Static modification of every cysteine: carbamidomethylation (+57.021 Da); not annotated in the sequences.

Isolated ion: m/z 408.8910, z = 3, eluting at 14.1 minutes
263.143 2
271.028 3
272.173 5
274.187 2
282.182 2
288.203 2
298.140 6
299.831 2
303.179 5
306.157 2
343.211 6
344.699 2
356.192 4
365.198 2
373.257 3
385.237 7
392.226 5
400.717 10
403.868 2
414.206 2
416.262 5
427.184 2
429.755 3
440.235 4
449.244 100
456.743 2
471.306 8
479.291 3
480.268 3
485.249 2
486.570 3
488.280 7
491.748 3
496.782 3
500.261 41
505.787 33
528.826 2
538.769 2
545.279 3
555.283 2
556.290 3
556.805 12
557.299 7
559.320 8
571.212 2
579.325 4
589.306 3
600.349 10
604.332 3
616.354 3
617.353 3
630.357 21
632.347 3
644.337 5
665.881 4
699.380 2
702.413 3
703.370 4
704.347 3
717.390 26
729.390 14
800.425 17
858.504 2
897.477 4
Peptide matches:
1. DVLPAEEKAPR [firm]
Elemental formula: C53H89N15O18
Precursor error: +0.1 ppm
Bonds covered: 8 of 10
Measured neutral mass: 1223.651 Da
Order taken from the database: D1-V2, P10-R11
Peak labels:
y2: 272.173
y3: 343.211
y4: 471.306
y5: 600.349
y6: 729.390
y6²⁺: 365.198
y7: 800.425
y7²⁺: 400.717
y8: 897.477
y8²⁺: 449.244
y8³⁺: 299.831
y9²⁺: 505.787
y6-H2O²⁺: 356.192
y8-H2O²⁺: 440.235
y9-H2O²⁺: 496.782
int. LPA: 282.182
int. PAE: 298.140
int. PAEE: 427.184

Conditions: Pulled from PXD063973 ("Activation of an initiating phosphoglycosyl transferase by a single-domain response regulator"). Biological source: Myxococcus xanthus DK 1622. Experimental condition: strain: DK1622 background; material: cells. Protein cleavage by trypsin. MS instrument: Orbitrap Exploris 480 | fragmentation: HCD.